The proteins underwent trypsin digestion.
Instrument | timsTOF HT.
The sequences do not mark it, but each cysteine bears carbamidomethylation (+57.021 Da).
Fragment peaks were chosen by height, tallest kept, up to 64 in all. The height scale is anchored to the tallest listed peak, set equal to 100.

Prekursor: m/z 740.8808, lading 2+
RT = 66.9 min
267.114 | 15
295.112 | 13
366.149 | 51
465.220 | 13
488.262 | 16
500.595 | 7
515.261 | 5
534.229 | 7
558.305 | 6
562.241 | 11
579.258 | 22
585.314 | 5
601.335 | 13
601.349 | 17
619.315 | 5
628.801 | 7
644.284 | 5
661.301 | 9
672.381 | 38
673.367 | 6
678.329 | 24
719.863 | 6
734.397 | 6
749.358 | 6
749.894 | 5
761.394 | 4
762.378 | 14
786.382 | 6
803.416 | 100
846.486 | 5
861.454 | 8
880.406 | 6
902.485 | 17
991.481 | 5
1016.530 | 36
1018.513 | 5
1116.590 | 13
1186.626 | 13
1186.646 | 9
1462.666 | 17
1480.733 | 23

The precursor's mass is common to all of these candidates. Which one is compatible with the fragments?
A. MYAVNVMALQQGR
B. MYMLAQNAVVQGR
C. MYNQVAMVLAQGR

Answer: A (MYAVNVMALQQGR). Count of matched b and y ions: 14 for A, 2 for B and 2 for C.

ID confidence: 0.99
Peak identities:
y4 488.26
y5 601.34
y6 672.38
y7 803.42
y8 902.49
y9 1016.53
y10++ 558.31
y11 1186.65
b2 295.11
b3 366.15
b4 465.22
b5 579.26
b6 678.33
b8 880.41
y7-NH3 786.38
y11-NH3++ 585.31
b5-NH3 562.24
b6-NH3 661.30
a2 267.11
precursor 1480.73